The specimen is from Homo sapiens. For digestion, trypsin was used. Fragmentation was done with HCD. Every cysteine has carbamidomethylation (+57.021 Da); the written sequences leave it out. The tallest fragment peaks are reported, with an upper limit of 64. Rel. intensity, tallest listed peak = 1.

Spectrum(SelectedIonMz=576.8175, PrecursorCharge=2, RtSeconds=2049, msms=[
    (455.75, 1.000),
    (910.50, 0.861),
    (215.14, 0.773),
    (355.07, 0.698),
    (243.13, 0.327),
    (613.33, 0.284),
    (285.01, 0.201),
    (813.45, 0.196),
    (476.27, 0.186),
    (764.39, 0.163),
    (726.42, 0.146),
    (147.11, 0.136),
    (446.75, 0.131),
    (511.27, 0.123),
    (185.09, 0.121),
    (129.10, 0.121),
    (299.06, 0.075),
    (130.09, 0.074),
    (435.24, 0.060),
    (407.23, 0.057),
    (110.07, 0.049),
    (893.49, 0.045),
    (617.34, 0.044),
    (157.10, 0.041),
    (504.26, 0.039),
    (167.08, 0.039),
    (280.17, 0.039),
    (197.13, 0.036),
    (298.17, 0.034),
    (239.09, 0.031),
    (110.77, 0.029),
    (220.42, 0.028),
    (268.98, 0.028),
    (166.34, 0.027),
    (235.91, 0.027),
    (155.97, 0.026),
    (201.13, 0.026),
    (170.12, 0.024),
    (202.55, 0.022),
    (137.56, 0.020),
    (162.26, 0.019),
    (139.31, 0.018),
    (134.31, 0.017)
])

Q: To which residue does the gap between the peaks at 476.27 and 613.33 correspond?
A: It works out to 137.06, which fits histidine (H) (residue mass 137.06).

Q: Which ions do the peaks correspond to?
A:
147.11,y1
476.27,y4
613.33,y5
726.42,y6
813.45,y7
910.50,y8
455.75,y8²⁺
243.13,b2
764.39,b7
129.10,y1-H2O
130.09,y1-NH3
446.75,y8-H2O²⁺
511.27,y9-H2O²⁺
215.14,a2
157.10,internal-PS-CO
167.08,internal-PS-H2O
185.09,internal-PS
201.13,internal-SL
280.17,internal-PSL-H2O
298.17,internal-PSL
435.24,internal-PSLH
110.07,Imm-H

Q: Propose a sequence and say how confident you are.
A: IEPSLHSLQ[+0.9840]K
Confidence: 99%